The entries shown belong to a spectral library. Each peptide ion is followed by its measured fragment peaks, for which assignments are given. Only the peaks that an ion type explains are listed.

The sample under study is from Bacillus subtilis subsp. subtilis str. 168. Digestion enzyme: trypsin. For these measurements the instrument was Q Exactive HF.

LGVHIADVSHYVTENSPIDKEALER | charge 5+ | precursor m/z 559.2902
102.055 : 11 = Imm-E
110.072 : 55 = Imm-H
136.076 : 38 = Imm-Y
143.118 : 7 = a2
175.119 : 21 = y1
183.149 : 31 = internal PI-CO
201.123 : 11 = internal VT
211.144 : 11 = internal PI
294.156 : 9 = internal GVH
304.161 : 10 = y2
326.170 : 8 = internal PID
357.533 : 41 = y9^3
386.542 : 7 = y10^3
398.209 : 7 = b11^3
407.240 : 13 = b4
417.245 : 10 = y3
430.727 : 13 = y7^2
487.269 : 12 = y8^2
488.283 : 14 = y4
506.272 : 12 = b10-H2O^2
515.278 : 19 = b10^2
535.796 : 100 = y9^2
555.688 : 21 = precursor-H2O^5
555.887 : 40 = precursor-NH3^5
556.087 : 68 = precursor-NH3^5+i
556.287 : 27 = precursor-NH3^5+2i
556.489 : 20 = precursor-NH3^5+3i
579.312 : 22 = y10^2
596.809 : 15 = b11^2
597.311 : 15 = b11^2+i
636.333 : 11 = y11^2
646.343 : 15 = b12^2
687.863 : 25 = b13-H2O^2
696.867 : 11 = b13^2
745.420 : 15 = y6
751.377 : 13 = y13^2
752.382 : 15 = b14-H2O^2
761.388 : 18 = b14^2
818.409 : 14 = b15^2
860.447 : 33 = y7
Probability: 0.99

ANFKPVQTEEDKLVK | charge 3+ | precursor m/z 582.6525
101.071 : 12 = Imm-Q
102.055 : 7 = Imm-E
120.081 : 27 = Imm-F
129.102 : 100 = y1-H2O
130.086 : 22 = y1-NH3
147.113 : 36 = y1
158.092 : 7 = a2
169.061 : 25 = b2-NH3
169.134 : 21 = internal PV-CO
186.087 : 53 = b2
197.129 : 10 = internal PV
231.097 : 5 = internal TE
234.124 : 6 = internal NF-CO
244.129 : 6 = internal DK
246.181 : 12 = y2
262.118 : 4 = internal NF
276.171 : 17 = internal FK
325.187 : 11 = internal PVQ
333.156 : 11 = b3
357.213 : 4 = y6-H2O^2
359.265 : 7 = y3
373.172 : 5 = internal EDK
393.219 : 5 = b7^2
444.224 : 6 = b4-NH3
461.250 : 5 = b4
481.263 : 8 = y8^2
487.360 : 7 = y4
576.650 : 20 = precursor-H2O^3
602.387 : 6 = y5
634.843 : 7 = y11-NH3^2
643.354 : 30 = y11^2
657.371 : 13 = b6
707.401 : 9 = y12^2
731.429 : 15 = y6
780.935 : 19 = y13^2
800.424 : 8 = b14^2
837.957 : 5 = y14^2
860.473 : 13 = y7
961.520 : 23 = y8
1089.578 : 5 = y9
1285.702 : 7 = y11
Probability: 0.99